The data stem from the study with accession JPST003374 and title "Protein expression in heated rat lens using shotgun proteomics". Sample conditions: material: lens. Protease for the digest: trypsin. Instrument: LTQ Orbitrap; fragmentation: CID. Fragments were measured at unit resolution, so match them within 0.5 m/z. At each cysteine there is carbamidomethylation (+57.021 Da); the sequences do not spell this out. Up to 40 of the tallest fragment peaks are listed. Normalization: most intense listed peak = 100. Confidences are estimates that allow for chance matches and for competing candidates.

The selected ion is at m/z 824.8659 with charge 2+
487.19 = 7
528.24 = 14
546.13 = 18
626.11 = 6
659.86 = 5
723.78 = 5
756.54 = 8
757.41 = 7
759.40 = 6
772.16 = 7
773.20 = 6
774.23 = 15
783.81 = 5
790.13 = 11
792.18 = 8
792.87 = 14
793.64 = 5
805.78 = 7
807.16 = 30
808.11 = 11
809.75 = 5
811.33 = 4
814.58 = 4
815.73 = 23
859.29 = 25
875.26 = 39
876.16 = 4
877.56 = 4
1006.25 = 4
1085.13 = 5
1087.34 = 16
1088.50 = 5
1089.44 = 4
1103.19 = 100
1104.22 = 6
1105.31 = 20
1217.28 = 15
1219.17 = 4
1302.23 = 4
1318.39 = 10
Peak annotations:
487.19: y4
875.26: y8
1006.25: y9 +M
1103.19: y10 +P
1217.28: y11 +N
1318.39: y12 +T
659.86: y12++
723.78: y13++ +Q
759.40: y14++ +A
546.13: b5
774.23: b7 +PM
1219.17: b12
528.24: b5-H2O
626.11: b6-NH3
815.73: p-H2O++
876.16: y8 isotope
1104.22: y10 isotope
Match: MAQTNPMPGSM(+15.99)GPWK
Match probability: 85%
Next best: MAQTNPMP(+15.99)GSMGPWK (10%)
Positional isomers that this scan does not fully resolve.
Modifications: oxidation on M11 | Molecular formula: C70H109N19O21S3 | Calculated mass: 1647.7208 Da | Backbone bonds with an ion: 9 of 14 | Protein: Beta-crystallin A3 (Cryba1, P14881) | Location: 18-32 | Protein's organism: Rattus norvegicus | Observed mass: 1647.717 Da | Residues whose order the peaks leave open: P8-M11, P13-K15